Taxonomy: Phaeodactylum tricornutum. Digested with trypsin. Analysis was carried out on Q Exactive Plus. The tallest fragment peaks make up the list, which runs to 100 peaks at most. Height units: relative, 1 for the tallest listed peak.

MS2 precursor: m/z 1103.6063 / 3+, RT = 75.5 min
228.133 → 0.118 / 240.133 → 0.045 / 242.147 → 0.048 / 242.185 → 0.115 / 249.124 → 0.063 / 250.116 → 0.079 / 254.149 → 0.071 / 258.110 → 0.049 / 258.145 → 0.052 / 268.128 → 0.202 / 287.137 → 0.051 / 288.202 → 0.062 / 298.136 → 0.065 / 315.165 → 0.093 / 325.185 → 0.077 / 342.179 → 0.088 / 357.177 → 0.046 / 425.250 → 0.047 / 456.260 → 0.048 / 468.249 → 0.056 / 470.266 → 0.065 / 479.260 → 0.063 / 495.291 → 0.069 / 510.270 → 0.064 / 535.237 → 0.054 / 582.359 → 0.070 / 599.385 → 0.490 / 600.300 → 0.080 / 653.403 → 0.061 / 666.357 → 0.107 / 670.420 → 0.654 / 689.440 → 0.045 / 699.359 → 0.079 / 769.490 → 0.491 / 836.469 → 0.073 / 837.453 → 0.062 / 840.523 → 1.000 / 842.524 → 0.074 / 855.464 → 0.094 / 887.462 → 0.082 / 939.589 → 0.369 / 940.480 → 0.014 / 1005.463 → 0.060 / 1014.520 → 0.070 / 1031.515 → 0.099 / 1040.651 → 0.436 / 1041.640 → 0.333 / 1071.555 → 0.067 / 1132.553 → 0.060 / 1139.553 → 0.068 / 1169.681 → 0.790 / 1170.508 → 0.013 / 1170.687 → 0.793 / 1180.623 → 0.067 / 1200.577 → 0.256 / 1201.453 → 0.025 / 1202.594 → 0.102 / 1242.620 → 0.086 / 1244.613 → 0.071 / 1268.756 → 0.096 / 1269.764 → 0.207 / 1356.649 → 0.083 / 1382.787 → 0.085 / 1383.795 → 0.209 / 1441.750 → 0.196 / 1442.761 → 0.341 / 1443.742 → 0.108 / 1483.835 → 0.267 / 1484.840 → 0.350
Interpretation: LKPPFPAGVGLFGC[Carbamidomethyl]PSTVTNVETVAVAPTILR 90%
Calculated monoisotopic mass: 3307.8003 Da
From protein: NADH dehydrogenase [ubiquinone] flavoprotein 1, mitochondrial (PHATR_43944, B5Y4V1)
Protein's organism: Phaeodactylum tricornutum
Stretches of unproven order: L1-K2, P3-C14, P15-V18, P28-I30, L31-R32
Peak labels:
m/z 288.202: y2
m/z 599.385: y5
m/z 670.420: y6
m/z 769.490: y7
m/z 840.523: y8
m/z 939.589: y9
m/z 1040.651: y10
m/z 1169.681: y11
m/z 1268.756: y12
m/z 1382.787: y13
m/z 1483.835: y14
m/z 242.185: b2
m/z 1441.750: b14
m/z 582.359: y5-NH3
m/z 653.403: y6-NH3
m/z 228.133: int AGV
m/z 242.147: int AVA
m/z 315.165: int VTN
m/z 325.185: int PAGV
m/z 342.179: int PPF
m/z 495.291: int PAGVGL
m/z 510.270: int PPFPA
m/z 1170.687: y11 iso1
m/z 1442.761: b14 iso1
m/z 1484.840: y14 iso1